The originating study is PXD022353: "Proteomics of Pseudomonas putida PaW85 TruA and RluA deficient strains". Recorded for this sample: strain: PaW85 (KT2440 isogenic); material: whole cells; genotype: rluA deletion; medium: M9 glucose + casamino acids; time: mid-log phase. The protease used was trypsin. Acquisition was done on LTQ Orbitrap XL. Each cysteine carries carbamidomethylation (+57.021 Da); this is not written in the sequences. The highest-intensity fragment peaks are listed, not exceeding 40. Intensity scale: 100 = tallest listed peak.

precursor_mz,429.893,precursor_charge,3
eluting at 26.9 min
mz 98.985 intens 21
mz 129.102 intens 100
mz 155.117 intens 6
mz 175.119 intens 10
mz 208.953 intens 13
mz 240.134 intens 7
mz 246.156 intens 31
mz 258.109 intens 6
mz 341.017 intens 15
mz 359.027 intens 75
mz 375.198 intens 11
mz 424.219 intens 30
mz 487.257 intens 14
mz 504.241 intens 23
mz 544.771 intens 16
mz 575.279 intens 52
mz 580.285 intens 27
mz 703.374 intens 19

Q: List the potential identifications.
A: KADAAQKAEEAR
Match confidence: 99%

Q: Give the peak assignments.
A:
y1+ 175.119
y2+ 246.156
y3+ 375.198
y4+ 504.241
y5+ 575.279
y6+ 703.374
y9++ 487.257
y10++ 544.771
y11++ 580.285
parent-NH3+++ 424.219
internal ADA 258.109